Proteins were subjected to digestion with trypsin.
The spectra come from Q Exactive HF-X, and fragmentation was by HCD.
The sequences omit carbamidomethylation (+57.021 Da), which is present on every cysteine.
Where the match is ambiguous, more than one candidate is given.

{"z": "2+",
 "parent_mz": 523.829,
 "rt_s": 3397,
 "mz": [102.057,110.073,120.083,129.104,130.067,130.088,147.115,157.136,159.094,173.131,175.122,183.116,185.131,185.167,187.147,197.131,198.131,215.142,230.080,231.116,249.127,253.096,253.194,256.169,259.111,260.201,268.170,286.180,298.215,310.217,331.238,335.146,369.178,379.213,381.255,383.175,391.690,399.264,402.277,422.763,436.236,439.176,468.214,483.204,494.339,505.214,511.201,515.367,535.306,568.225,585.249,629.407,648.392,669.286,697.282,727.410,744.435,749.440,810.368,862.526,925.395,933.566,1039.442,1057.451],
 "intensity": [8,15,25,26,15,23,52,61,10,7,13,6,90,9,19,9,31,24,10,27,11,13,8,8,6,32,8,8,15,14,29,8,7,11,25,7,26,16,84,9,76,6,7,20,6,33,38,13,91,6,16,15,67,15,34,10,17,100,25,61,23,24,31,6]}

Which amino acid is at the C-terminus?
Arginine, R.

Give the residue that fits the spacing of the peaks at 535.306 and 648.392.
Delta = 113.086; match: leucine or isoleucine (L/I) (residue mass 113.084).

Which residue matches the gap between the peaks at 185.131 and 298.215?
The peaks are 113.084 apart, matching leucine or isoleucine (L/I) with residue mass 113.084.

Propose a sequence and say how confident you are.
- LALTLVGGFR - 0.99

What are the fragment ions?
120.083 F immonium, 157.136 a2, 175.122 y1, 185.131 b2, 187.147 internal LT-CO, 197.131 internal LT-H2O, 215.142 internal LT, 268.170 internal ALT-H2O, 286.180 internal ALT, 298.215 b3, 379.213 y3, 381.255 b4-H2O, 399.264 b4, 422.763 y8-H2O++, 436.236 y4, 494.339 b5-H2O, 535.306 y5, 648.392 y6, 749.440 y7, 862.526 y8, 933.566 y9
Apparently also in the isolation window: EFDHWLDNIAAIK/3 at m/z 524.61, with 147.115 y1, 260.201 y2, 331.238 y3, 402.277 y4, 629.407 y6, 744.435 y7, 1057.451 b8